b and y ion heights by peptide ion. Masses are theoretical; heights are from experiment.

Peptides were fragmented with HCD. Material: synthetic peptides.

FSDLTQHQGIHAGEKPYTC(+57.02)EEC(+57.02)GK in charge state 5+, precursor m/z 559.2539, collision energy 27
147.113 195 y1
204.134 151 y2
235.108 642 b2
350.135 147 b3
364.165 197 y3
493.208 89 y4
555.905 505 y14+++
572.226 174 y9++
622.250 129 y5
636.273 552 y10++
637.311 141 b17+++
655.293 172 y17+++
668.326 75 b12++
700.979 999 y18+++
729.305 216 y12++
743.665 228 y19+++
764.824 414 y13++
777.348 811 y20+++
782.281 243 y6
810.366 83 b21+++
815.042 211 y21+++
833.353 131 y14++
883.328 155 y7
918.406 120 y16++
1046.392 86 y8
1050.965 81 y18++
1143.445 229 y9

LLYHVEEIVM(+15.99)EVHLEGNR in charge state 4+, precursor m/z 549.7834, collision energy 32
175.119 163 y1
227.175 255 b2
346.183 284 y3
363.188 368 y6++
400.533 64 y10+++
412.722 237 y7++
442.729 65 b7++
475.226 490 y4
477.244 211 y8++
527.298 165 b4
550.761 999 y9++
588.310 544 y5
600.296 861 y10++
602.965 491 y15+++
626.366 164 b5
656.838 250 y11++
657.319 786 y16+++
695.014 489 y17+++
721.359 154 y12++
725.369 924 y6
755.409 127 b6
785.880 413 y13++
824.437 271 y7
835.414 524 y14++
884.451 717 b7
953.480 236 y8
954.482 59 b16++
997.535 178 b8
1100.515 64 y9

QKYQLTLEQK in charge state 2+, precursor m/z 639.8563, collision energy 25
147.113 270 y1
257.161 186 b2
275.171 320 y2
404.214 185 y3
420.224 142 b3
517.298 195 y4
575.827 204 y9++
618.346 416 y5
731.430 374 y6
859.488 293 y7
1004.541 109 b8
1022.552 999 y8
1132.600 121 b9

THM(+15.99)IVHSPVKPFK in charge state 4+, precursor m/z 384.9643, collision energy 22
147.113 130 y1
196.121 551 y3++
239.114 287 b2
239.155 11 y6+++
260.168 19 y4++
268.166 11 y7+++
294.181 197 y2
299.655 15 b5++
313.852 91 y8+++
346.875 16 y9+++
358.229 190 y6++
368.184 167 b6++
382.874 18 b10+++
386.149 99 b3
391.234 999 y3
401.745 254 y7++
411.700 246 b7++
415.225 27 b11+++
433.581 236 y11+++
460.226 206 b8++
464.248 112 b12+++
470.274 477 y8++
479.267 200 y12+++
499.233 261 b4
509.761 640 b9++
519.329 82 y4
519.808 76 y9++
573.808 59 b10++
576.350 18 y10++
598.302 80 b5
618.397 21 y5
715.450 96 y6
735.361 26 b6
802.482 37 y7
822.393 45 b7
1018.514 27 b9

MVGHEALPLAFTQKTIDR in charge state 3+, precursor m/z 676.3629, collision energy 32
175.119 893 y1
202.119 8 y3++
231.116 242 b2
277.623 6 b5++
288.138 56 b3
290.146 118 y2
313.142 26 b6++
316.690 84 y5++
369.684 60 b7++
380.719 64 y6++
403.230 191 y3
418.210 701 b8++
425.197 272 b4
431.243 388 y7++
474.752 158 b9++
504.278 803 y4
504.777 343 y8++
510.271 191 b10++
540.296 246 y9++
554.239 242 b5
583.805 21 b11++
596.838 68 y10++
625.276 317 b6
632.373 617 y5
645.364 999 y11++
701.906 151 y12++
737.425 184 y13++
738.360 857 b7
760.431 413 y6
801.946 229 y14++
835.413 59 b8
861.479 556 y7
870.476 34 y15++
898.986 154 y16++
926.985 22 b17++
948.497 154 b9
948.521 154 y17++
1008.547 382 y8
1019.534 224 b10
1079.584 309 y9
1166.603 45 b11
1192.668 81 y10
1267.650 12 b12
1289.721 337 y11
1395.709 7 b13
1402.805 26 y12
1473.842 17 y13

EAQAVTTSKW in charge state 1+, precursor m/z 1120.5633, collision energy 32
201.087 62 b2
329.146 677 b3
333.192 277 y2
400.183 999 b4
420.224 205 y3
499.251 443 b5
521.272 317 y4
600.299 178 b6
622.320 655 y5
701.346 51 b7
721.388 149 y6
788.378 47 b8
792.425 95 y7
920.484 44 y8
991.521 46 y9

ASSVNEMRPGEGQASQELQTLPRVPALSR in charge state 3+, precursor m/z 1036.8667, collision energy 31
175.119 765 y1
246.108 88 b3
262.151 110 y2
448.277 195 y8++
543.325 341 y5
588.262 112 b6
642.393 124 y6
675.914 438 y12++
875.404 523 b8
976.040 293 y18++
1117.598 999 y21++
1158.521 234 b11
1467.740 197 b28++

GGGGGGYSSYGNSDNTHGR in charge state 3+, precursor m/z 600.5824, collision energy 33
115.050 275 b2
172.072 242 b3
229.093 253 b4
232.140 317 y2
286.115 86 b5
343.136 82 b6
369.199 240 y3
393.678 88 y7++
450.700 92 y8++
470.247 141 y4
479.210 390 y9++
560.742 641 y10++
584.290 247 y5
604.258 374 y11++
647.774 999 y12++
699.317 211 y6
729.306 226 y13++
757.816 157 y14++
786.327 439 y15++
786.349 439 y7
814.838 164 y16++
900.392 204 y8
957.413 739 y9
1120.477 207 y10
1207.509 107 y11
1294.541 103 y12

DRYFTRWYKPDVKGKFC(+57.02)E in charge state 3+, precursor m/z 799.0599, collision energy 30
148.060 219 y1
308.091 533 y2
420.212 116 b6++
455.159 144 y3
583.254 110 y4
640.276 198 y5
658.830 340 b9++
707.357 249 b10++
764.870 999 b11++
867.439 244 y7
878.452 573 b13++
906.963 144 b14++
971.010 594 b15++

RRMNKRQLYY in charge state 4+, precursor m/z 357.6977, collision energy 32
157.108 84 b2++
182.081 999 y1
222.629 60 b3++
281.501 275 b6+++
324.187 863 b7+++
345.145 108 y2
361.882 565 b8+++
416.237 307 b9+++
421.748 286 b6++
485.777 267 b7++
542.319 308 b8++